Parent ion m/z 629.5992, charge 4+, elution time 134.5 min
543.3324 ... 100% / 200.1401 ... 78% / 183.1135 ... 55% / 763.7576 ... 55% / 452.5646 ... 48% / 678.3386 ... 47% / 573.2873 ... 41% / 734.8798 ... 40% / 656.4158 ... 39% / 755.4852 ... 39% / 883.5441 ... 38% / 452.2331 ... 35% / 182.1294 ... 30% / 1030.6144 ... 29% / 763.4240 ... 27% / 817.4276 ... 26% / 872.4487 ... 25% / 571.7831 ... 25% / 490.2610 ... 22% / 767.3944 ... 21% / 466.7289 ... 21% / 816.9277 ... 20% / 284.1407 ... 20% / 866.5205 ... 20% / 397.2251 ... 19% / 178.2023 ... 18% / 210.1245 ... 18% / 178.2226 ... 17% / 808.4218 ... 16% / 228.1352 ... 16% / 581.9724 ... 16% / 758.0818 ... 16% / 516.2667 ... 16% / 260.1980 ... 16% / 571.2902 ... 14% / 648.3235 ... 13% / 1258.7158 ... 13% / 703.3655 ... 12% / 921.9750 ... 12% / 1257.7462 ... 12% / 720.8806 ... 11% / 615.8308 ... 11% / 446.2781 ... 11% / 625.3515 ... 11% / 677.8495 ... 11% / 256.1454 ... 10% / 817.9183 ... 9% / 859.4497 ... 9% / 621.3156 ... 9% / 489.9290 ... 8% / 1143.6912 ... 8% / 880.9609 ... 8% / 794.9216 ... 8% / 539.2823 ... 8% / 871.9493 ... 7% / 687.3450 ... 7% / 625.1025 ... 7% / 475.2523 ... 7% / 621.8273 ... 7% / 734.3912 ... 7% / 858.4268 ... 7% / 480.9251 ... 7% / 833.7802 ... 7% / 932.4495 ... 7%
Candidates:
* QVPAHARDFHVNLFQVLPWLK - confident, 99%
Modified residues: none
Chemical formula: C120H179N33O27
Calculated monoisotopic mass: 2514.3648 Da
Mass error: +1.1 ppm
Matched intensity: 64%
Bonds covered: 10 of 20
Neutral mass: 2514.368 Da
Stretches of unproven order: Q1-V2, P3-V11, L20-K21
Ion assignments:
543.3324 ... 100% y4 / 200.1401 ... 78% a2 / 183.1135 ... 55% ? / 763.7576 ... 55% y19+++ isotope / 452.5646 ... 48% ? / 678.3386 ... 47% b12-NH3++ / 573.2873 ... 41% ? / 734.8798 ... 40% b13-NH3++ / 656.4158 ... 39% y5 / 755.4852 ... 39% y6 / 883.5441 ... 38% y7 / 452.2331 ... 35% ? / 182.1294 ... 30% ? / 1030.6144 ... 29% y8 / 763.4240 ... 27% y19+++ / 817.4276 ... 26% b14++ isotope / 872.4487 ... 25% b15-NH3++ / 571.7831 ... 25% b10-NH3++ / 490.2610 ... 22% ? / 767.3944 ... 21% ? / 466.7289 ... 21% ? / 816.9277 ... 20% b14++ / 284.1407 ... 20% int PW / 866.5205 ... 20% y7-NH3 / 397.2251 ... 19% int LPW / 178.2023 ... 18% ? / 210.1245 ... 18% b2-H2O / 178.2226 ... 17% ? / 808.4218 ... 16% b14-NH3++ / 228.1352 ... 16% b2 / 581.9724 ... 16% ? / 758.0818 ... 16% ? / 516.2667 ... 16% ? / 260.1980 ... 16% y2 / 571.2902 ... 14% b10-H2O++ / 648.3235 ... 13% int PAHARD / 1258.7158 ... 13% ? / 703.3655 ... 12% ? / 921.9750 ... 12% b16-NH3++ / 1257.7462 ... 12% y10 / 720.8806 ... 11% ? / 615.8308 ... 11% ? / 446.2781 ... 11% y3 / 625.3515 ... 11% precursor-H2O++++ isotope / 677.8495 ... 11% b12-H2O++ / 256.1454 ... 10% int PW-CO / 817.9183 ... 9% ? / 859.4497 ... 9% ? / 621.3156 ... 9% b11-NH3++ / 489.9290 ... 8% ? / 1143.6912 ... 8% y9 / 880.9609 ... 8% b15++ / 794.9216 ... 8% ? / 539.2823 ... 8% ? / 871.9493 ... 7% b15-H2O++ / 687.3450 ... 7% ? / 625.1025 ... 7% precursor-H2O++++ / 475.2523 ... 7% ? / 621.8273 ... 7% ? / 734.3912 ... 7% b13-H2O++ / 858.4268 ... 7% b8-NH3 / 480.9251 ... 7% ? / 833.7802 ... 7% ? / 932.4495 ... 7% ?

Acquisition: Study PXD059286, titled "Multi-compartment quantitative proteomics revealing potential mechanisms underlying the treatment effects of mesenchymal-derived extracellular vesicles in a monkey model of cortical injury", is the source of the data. The sample originates from Macaca mulatta. Conditions of this sample: material: depleted plasma; health: cortical injury of primary motor cortex; time: 14 days after injury (before second infusion). Cleaved with trypsin. For these measurements the instrument was Orbitrap Fusion Lumos and fragmentation was done by HCD.